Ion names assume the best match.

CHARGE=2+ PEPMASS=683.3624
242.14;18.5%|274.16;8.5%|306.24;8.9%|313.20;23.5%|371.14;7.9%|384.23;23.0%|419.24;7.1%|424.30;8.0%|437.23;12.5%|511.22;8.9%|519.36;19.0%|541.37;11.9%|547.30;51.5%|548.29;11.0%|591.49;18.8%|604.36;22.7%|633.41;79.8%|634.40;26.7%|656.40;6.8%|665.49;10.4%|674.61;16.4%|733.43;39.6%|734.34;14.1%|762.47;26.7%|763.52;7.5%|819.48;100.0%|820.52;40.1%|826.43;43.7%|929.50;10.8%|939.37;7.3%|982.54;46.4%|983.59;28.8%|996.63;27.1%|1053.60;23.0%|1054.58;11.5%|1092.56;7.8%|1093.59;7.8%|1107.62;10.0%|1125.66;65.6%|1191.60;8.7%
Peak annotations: 274.16 y2 +VR | 437.23 y3 +Y | 633.41 y5 +PV | 762.47 y6 +E | 819.48 y7 +G | 982.54 y8 +Y | 1053.60 y9 +A | 591.49 y10²⁺ +Q | 313.20 b3 +ALQ | 384.23 b4 +A | 547.30 b5 +Y | 604.36 b6 +G | 733.43 b7 +E | 929.50 b9 +PV | 1092.56 b10 +Y | 1191.60 b11 +V | 419.24 y3-H2O | 519.36 a5 or y4-NH3 | 674.61 prec-H2O²⁺ | 548.29 b5 iso1 | 634.40 y5 iso1 | 734.34 b7 iso1 | 763.52 y6 iso1 | 820.52 y7 iso1 | 983.59 y8 iso1 | 1054.58 y9 iso1
Peptide matches:
  ALQAYGEPVYVR: near certain
Modifications: none | Molecular formula: C63H96N16O18 | Theoretical neutral mass: 1364.7089 Da | Precursor mass error: +1.0 ppm | Explained intensity: 74% | Backbone bonds with an ion: 9 of 11 | Measured neutral mass: 1364.710 Da | Stretches of unproven order: A1-L2, P8-V9

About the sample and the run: This sample is of Cutibacterium granulosum DSM 20700 origin. The proteins underwent trypsin digestion. Instrument: Orbitrap Fusion Lumos; fragmentation: CID. Low-resolution MS/MS; allow 0.5 m/z on fragment masses.